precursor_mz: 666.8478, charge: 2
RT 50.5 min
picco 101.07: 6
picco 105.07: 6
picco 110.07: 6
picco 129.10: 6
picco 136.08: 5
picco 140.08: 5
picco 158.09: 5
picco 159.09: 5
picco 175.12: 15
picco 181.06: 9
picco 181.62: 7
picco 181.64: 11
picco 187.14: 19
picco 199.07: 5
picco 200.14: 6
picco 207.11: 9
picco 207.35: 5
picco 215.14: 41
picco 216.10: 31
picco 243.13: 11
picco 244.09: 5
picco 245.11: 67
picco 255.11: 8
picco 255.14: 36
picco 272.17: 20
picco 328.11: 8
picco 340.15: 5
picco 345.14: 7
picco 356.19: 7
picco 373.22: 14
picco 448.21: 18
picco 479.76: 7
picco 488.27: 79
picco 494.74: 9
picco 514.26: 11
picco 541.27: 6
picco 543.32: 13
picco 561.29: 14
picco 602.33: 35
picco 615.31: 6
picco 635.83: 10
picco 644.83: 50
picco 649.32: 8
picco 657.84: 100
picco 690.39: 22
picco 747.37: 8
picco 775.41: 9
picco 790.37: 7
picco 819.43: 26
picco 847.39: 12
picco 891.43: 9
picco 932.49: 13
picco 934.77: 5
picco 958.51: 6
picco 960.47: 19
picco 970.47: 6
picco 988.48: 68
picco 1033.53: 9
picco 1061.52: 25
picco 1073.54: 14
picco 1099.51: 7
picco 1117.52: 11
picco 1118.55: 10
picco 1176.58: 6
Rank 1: EIDREFGITPR
Match confidence: firm
Chemical formula: C58H93N17O19 | Precursor mass error: -1.7 ppm | Precursor neutral mass: 1331.681 Da | Order not fixed by the main ion series: none
Peak annotations: y1+ = 175.12 | y2+ = 272.17 | y3+ = 373.22 | y5+ = 543.32 | y6+ = 690.39 | y7+ = 819.43 | y8++ = 488.27 | y10++ = 602.33 | b2+ = 243.13 | b4+ = 514.26 | b6+ = 790.37 | b7+ = 847.39 | b8+ = 960.47 | b9+ = 1061.52 | y1-NH3+ = 158.09 | y2-NH3+ = 255.14 | y3-NH3+ = 356.19 | y8-NH3+ = 958.51 | y8-NH3++ = 479.76 | y9-NH3+ = 1073.54 | b3-H2O+ = 340.15 | a2+ = 215.14 | a8+ = 932.49 | a9+ = 1033.53 | p-H2O++ = 657.84

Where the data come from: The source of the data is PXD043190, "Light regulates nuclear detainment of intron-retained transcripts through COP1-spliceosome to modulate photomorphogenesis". Sample: Arabidopsis thaliana. Experimental condition: genotype: DCS3 overexpression (HA tag); treatment: immunoprecipitation bait DCS3 (HA tag). Proteolysis was carried out with trypsin. Fragmentation: HCD; instrument: Orbitrap Fusion.